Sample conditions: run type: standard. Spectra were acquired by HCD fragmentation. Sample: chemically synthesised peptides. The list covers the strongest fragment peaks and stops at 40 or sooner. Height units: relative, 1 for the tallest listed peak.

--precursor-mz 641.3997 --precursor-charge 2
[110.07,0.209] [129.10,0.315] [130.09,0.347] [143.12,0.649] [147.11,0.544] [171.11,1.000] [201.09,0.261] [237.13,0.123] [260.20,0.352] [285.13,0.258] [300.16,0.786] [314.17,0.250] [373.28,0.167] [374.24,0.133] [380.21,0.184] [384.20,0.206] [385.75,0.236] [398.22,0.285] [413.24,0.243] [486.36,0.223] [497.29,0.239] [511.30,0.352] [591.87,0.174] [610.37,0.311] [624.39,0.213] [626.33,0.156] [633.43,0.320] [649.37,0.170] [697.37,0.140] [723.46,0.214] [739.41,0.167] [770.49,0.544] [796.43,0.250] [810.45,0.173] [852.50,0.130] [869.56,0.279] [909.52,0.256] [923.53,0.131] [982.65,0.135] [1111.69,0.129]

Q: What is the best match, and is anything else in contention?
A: VAELVHFLLLK, almost certain, 99%

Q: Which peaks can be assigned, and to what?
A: 147.11 = y1, 260.20 = y2, 373.28 = y3, 486.36 = y4, 633.43 = y5, 770.49 = y6, 385.75 = y6++, 869.56 = y7, 982.65 = y8, 1111.69 = y9, 591.87 = y10++, 171.11 = b2, 300.16 = b3, 413.24 = b4, 649.37 = b6, 796.43 = b7, 909.52 = b8, 129.10 = y1-H2O, 130.09 = y1-NH3, 143.12 = a2, 201.09 = int. AE, 237.13 = int. VH, 285.13 = int. HF, 314.17 = int. AEL, 374.24 = int. FLL, 384.20 = int. VHF, 398.22 = int. HFL, 497.29 = int. LVHF, 511.30 = int. HFLL, 110.07 = H immonium

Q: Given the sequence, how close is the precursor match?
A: The error is -0.6 ppm, given a calculated m/z of 641.4001.

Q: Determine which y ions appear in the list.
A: y1, y2, y3, y4, y5, y6, y7, y8, y9 and y10.